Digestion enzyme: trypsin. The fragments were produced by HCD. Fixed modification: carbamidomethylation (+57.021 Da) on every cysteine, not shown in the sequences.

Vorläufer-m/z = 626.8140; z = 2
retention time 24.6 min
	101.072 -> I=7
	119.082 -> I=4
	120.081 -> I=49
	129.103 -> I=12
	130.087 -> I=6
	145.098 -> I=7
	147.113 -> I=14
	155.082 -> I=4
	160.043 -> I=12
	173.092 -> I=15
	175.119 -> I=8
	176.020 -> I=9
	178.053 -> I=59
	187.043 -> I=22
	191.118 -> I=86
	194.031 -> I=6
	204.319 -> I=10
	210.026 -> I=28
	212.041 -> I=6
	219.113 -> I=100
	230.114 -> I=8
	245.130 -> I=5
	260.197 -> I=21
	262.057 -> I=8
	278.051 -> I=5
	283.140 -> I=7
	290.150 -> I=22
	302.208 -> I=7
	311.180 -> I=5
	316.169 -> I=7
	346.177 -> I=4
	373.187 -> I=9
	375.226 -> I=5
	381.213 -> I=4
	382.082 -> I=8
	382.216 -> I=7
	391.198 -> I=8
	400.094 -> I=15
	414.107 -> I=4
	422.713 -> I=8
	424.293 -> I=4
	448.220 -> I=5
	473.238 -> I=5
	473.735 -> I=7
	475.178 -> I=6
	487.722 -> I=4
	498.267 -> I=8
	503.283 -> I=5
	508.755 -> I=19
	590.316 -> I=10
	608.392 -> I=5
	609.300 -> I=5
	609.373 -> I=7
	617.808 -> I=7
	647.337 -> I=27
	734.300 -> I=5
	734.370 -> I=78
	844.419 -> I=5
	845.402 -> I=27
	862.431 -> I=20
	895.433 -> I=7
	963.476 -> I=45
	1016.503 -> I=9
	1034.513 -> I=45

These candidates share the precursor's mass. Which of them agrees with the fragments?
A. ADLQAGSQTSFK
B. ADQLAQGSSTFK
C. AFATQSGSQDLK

(C)
Count of matched b and y ions: 2 for A, 1 for B and 13 for C.

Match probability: 0.99
Interpreted peaks: Q immonium = 101.072, F immonium = 120.081, y(1)-18 = 129.103, y(1)-17 = 130.087, int. AT-28 = 145.098, y(1) = 147.113, int. AT-18 = 155.082, int. AT = 173.092, a(2) = 191.118, b(2) = 219.113, int. TQ = 230.114, y(2) = 260.197, b(3) = 290.150, b(4)-18 = 373.187, y(3) = 375.226, b(4) = 391.198, y(8)-18^2 = 422.713, int. FATQ = 448.220, y(9)-18^2 = 473.238, y(4) = 503.283, y(10)-18^2 = 508.755, y(5) = 590.316, precursor-18^2 = 617.808, y(6) = 647.337, y(7) = 734.370, y(8)-18 = 844.419, y(8)-17 = 845.402, y(8) = 862.431, y(9) = 963.476, y(10)-18 = 1016.503, y(10) = 1034.513